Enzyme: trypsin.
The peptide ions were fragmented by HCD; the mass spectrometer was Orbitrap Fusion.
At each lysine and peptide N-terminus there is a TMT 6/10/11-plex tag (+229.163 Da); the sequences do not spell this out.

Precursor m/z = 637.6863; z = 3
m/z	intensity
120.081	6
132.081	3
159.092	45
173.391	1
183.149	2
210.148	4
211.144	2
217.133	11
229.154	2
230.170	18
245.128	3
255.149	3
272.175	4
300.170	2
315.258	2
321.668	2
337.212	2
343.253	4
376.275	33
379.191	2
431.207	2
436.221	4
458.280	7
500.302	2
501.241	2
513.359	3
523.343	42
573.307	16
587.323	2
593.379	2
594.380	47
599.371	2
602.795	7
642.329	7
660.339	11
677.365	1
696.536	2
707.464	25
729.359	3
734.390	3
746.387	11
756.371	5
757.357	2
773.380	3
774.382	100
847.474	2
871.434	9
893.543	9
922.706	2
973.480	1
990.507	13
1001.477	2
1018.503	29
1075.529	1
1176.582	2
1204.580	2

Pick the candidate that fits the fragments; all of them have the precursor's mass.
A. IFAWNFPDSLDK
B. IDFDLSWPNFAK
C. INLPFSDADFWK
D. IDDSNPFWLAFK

D
Matches (b and y ions) = 2 for A, 4 for B, 2 for C and 13 for D.

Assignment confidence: 0.99
Matched peaks:
ion	m/z
immonium F	120.081
immonium W	159.092
PF-CO internal	217.133
intact tag	230.170
PF internal	245.128
WL-CO internal	272.175
WL internal	300.170
a1	315.258
b1	343.253
y1	376.275
PFW internal	431.207
b2	458.280
y2	523.343
b3	573.307
y3	594.380
b4-H2O	642.329
b4	660.339
y4	707.464
a5	746.387
b5-H2O	756.371
b5-NH3	757.357
b5	774.382
b6	871.434
y5	893.543
a7	990.507
b7-NH3	1001.477
b7	1018.503
a8	1176.582
b8	1204.580